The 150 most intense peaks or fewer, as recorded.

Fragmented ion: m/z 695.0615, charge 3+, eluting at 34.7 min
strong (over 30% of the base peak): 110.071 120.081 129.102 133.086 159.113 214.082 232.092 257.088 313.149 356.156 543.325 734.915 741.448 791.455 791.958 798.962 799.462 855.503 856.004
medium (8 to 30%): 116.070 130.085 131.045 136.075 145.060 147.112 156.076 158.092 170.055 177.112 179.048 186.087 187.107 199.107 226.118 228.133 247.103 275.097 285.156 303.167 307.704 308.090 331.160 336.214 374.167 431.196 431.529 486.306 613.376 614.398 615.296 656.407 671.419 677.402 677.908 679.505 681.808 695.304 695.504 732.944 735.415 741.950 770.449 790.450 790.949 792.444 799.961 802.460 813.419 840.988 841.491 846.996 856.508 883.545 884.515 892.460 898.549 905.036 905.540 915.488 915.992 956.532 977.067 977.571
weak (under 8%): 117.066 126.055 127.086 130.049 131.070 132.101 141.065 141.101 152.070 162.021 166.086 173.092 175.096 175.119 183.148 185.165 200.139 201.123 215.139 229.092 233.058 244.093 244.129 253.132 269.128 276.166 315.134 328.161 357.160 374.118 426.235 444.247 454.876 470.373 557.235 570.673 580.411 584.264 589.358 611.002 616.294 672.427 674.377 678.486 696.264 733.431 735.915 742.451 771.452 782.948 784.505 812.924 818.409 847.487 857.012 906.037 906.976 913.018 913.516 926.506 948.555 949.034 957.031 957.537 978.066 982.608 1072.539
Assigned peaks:
855.50 y15 2+
856.00 y15 2+ isotope
798.96 y14 2+
799.46 y14 2+ isotope
257.09 b3-H2O
356.16 b4-H2O
129.10 y1-H2O
741.45 y13 2+
275.10 b3
671.42 y6
799.96 y14 2+ 2nd isotope
905.04 y16 2+
856.51 y15 2+ 2nd isotope
741.95 y13 2+ isotope
905.54 y16 2+ isotope
285.16 internal NLG
614.40 y5
374.17 b4
977.07 y18 2+
977.57 y18 2+ isotope
247.10 a3
170.06 b2-H2O
226.12 internal GSV-H2O
898.55 y8
131.05 b1
790.95 y14-NH3 2+ isotope
147.11 y1
307.70 y5 2+
847.00 y15-NH3 2+
336.21 y6 2+
790.45 y14-NH3 2+
130.09 y1-NH3
732.94 y13-NH3 2+
906.04 y16 2+ 2nd isotope
857.01 y15 2+ 3rd isotope
784.51 y7
357.16 b4-H2O isotope
978.07 y18 2+ 2nd isotope
1072.54 b10
672.43 y6 isotope
742.45 y13 2+ 2nd isotope
244.13 internal GSV
948.56 y17 2+
584.26 b6-H2O
Peptide: [Carbamyl]-SGSVIDQSRVLNLGPITRK, 99%
Modifications: carbamylation on the N-terminus; Precursor error: +3.9 ppm

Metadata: This sample is of Homo sapiens origin. Experimental condition: material: urine; clinical group: healthy; extract: endogenous peptide fraction (ultrafiltrate); fraction: fraction 7-9; method: LC-MS/MS, Q Exactive. Fragmented using HCD.